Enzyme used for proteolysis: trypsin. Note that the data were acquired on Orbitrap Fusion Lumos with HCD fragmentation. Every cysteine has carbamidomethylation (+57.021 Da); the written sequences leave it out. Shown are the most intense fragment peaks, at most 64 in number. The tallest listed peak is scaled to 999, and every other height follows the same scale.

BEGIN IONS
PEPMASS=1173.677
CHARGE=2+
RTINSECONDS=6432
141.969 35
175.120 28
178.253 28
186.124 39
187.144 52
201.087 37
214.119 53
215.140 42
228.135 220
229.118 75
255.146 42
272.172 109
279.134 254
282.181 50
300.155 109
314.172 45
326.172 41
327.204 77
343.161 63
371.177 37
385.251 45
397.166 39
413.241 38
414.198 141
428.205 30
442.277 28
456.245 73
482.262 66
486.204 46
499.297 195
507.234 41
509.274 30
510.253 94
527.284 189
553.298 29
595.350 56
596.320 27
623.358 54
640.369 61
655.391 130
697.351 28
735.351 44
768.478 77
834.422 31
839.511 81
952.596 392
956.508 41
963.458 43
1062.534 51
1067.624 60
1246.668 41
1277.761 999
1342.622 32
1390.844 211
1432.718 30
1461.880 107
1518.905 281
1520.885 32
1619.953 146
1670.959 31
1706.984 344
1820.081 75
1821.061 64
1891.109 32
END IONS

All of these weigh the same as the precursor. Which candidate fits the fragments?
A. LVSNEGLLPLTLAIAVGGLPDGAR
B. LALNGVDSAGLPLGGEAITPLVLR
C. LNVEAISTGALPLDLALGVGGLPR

Answer: C

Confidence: 99%
Fragment annotation: 1277.761 y13; 952.596 y10; 1706.984 y18; 1518.905 y16; 228.135 b2; 1390.844 y14; 499.297 y5; 527.284 b5; 1619.953 y17; 414.198 int NVEA; 655.391 y7; 272.172 y2; 300.155 int VEA; 1461.880 y15; 510.253 b5-NH3; 839.511 y9; 327.204 b3; 768.478 y8; 229.118 int VE; 1820.081 y19; 456.245 b4; 343.161 int NVE; 640.369 b6; 1067.624 y11; 214.119 int NV; 282.181 int ALP; 314.172 int EAI; 255.146 y2-NH3; 326.172 int PLD; 956.508 b10; 186.124 int NV-CO; 413.241 int VEAI; 201.087 int EA; 1891.109 y20; 509.274 b5-H2O; 175.120 y1; 442.277 y4